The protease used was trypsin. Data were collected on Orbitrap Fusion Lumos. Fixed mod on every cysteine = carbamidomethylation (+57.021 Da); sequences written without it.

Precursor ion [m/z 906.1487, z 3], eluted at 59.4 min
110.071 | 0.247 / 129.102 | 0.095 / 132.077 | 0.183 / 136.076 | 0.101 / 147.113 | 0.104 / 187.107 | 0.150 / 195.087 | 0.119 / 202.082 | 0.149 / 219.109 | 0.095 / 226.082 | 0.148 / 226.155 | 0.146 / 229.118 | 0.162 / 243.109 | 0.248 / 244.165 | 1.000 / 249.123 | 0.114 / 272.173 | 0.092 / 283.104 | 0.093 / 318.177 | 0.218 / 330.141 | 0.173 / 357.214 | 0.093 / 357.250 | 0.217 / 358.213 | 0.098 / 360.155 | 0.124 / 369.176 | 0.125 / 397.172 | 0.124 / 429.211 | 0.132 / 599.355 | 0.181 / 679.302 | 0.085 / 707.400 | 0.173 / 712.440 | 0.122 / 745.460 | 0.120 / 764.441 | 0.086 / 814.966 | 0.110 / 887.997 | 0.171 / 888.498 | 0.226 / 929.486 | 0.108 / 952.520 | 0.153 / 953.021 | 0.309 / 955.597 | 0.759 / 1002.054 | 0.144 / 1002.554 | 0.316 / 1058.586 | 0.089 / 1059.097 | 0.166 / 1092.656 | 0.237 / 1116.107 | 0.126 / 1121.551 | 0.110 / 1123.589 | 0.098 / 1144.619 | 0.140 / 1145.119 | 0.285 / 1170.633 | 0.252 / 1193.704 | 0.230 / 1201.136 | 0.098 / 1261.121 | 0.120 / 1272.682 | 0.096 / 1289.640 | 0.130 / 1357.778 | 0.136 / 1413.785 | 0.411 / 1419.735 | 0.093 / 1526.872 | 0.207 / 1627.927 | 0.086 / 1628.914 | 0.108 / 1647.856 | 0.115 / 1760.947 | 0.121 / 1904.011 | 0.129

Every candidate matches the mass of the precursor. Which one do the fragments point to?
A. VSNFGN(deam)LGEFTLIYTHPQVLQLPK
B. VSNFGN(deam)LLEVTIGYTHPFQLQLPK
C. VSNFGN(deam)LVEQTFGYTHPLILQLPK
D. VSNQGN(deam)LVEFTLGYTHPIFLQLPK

Answer: D

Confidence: secure
Fragment matches: imm H = 110.071 | y1-H2O = 129.102 | imm Y = 136.076 | y1 = 147.113 | b2 = 187.107 | internal SN = 202.082 | y2-H2O = 226.155 | internal N(deam)L = 229.118 | internal NQ = 243.109 | y2 = 244.165 | internal FT = 249.123 | internal SNQ = 330.141 | y3 = 357.250 | internal PIF = 358.213 | b4 = 429.211 | internal PIFLQ = 599.355 | y12²⁺ = 707.400 | internal PIFLQL = 712.440 | y6 = 745.460 | y15²⁺ = 887.997 | y15²⁺ iso1 = 888.498 | y16²⁺ = 952.520 | y16²⁺ iso1 = 953.021 | y8 = 955.597 | y17²⁺ = 1002.054 | y17²⁺ iso1 = 1002.554 | y18²⁺ = 1058.586 | y9 = 1092.656 | y19²⁺ = 1116.107 | y20²⁺ = 1144.619 | y20²⁺ iso1 = 1145.119 | y10 = 1193.704 | y12 = 1413.785 | y13 = 1526.872 | y14 = 1627.927